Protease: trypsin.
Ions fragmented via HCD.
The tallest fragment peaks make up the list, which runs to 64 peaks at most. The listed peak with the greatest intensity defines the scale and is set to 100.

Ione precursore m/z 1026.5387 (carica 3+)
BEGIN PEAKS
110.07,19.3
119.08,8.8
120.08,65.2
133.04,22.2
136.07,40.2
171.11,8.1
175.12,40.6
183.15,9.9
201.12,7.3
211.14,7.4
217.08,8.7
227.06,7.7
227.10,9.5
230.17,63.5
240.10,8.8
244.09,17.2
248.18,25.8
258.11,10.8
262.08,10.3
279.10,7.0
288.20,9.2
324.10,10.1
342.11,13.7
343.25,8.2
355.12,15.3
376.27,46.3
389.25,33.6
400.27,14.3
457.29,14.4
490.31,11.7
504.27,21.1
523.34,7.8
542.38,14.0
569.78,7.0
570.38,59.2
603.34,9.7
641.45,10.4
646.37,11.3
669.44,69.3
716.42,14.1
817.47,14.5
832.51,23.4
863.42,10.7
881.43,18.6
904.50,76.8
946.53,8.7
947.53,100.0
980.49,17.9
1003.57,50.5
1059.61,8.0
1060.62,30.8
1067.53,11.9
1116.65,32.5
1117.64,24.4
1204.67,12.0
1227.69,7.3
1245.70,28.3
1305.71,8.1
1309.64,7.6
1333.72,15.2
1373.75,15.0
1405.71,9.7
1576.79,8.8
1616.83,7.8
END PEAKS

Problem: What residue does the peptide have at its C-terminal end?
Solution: Arginine (R).

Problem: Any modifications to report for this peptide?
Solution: Yes; a TMT 6/10/11-plex tag on the N-terminus.

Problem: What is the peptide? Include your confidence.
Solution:
1. [+229.1629]-GLGLVYDLGSEQDQQELVSTLVDTLR: very strong, 99%

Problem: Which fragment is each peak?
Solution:
136.07 → imm. Y
171.11 → int(LG)
175.12 → y1
217.08 → int(SE)
230.17 → tag ion
240.10 → int(EQ-18)
244.09 → int(QD)
258.11 → int(EQ)
279.10 → int(YD)
288.20 → y2
389.25 → y3
400.27 → b2
457.29 → b3
504.27 → y4
542.38 → a4
570.38 → b4
603.34 → y5
641.45 → a5
669.44 → b5
716.42 → y6
817.47 → y7
832.51 → b6
904.50 → y8
947.53 → b7
1003.57 → y9
1060.62 → b8
1116.65 → y10
1117.64 → b9
1204.67 → b10
1227.69 → y11-18
1245.70 → y11
1305.71 → a11
1333.72 → b11
1373.75 → y12
1576.79 → b13
1616.83 → y14